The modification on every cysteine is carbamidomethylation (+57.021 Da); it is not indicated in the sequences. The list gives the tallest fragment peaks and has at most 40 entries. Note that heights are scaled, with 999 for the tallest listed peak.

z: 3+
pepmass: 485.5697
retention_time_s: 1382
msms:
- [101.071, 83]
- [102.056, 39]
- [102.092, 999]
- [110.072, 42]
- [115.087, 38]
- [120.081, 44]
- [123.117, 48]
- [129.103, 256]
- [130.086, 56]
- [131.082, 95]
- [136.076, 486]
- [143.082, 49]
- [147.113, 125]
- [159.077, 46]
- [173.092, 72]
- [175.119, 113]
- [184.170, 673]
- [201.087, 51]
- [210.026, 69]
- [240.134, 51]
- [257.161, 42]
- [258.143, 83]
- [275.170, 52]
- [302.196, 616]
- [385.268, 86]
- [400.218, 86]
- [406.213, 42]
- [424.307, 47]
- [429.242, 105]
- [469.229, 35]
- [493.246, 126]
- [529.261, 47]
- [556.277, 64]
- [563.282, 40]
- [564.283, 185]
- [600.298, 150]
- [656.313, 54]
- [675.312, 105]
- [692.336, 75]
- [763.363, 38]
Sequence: AEKEAAYQASMQK
Match confidence: 99%
Molecular formula: C61H99N17O22S
Theoretical neutral mass: 1453.6871 Da
Matched intensity: 40%
Neutral mass: 1453.687 Da
Identified fragments: 147.113 -> y1, 275.170 -> y2, 406.213 -> y3, 493.246 -> y4, 564.283 -> y5, 692.336 -> y6, 201.087 -> b2, 529.261 -> b5, 600.298 -> b6, 763.363 -> b7, 129.103 -> y1-18, 130.086 -> y1-17, 257.161 -> y2-18, 258.143 -> y2-17, 675.312 -> y6-17, 173.092 -> a2, 400.218 -> int KEAA, 101.071 -> immonium Q, 102.056 -> immonium E, 136.076 -> immonium Y

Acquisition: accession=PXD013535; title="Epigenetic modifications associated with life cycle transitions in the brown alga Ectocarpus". Sample source (organism): Ectocarpus siliculosus. Cleavage enzyme: trypsin. Instrument used: Q Exactive HF-X. Fragmentation used: HCD.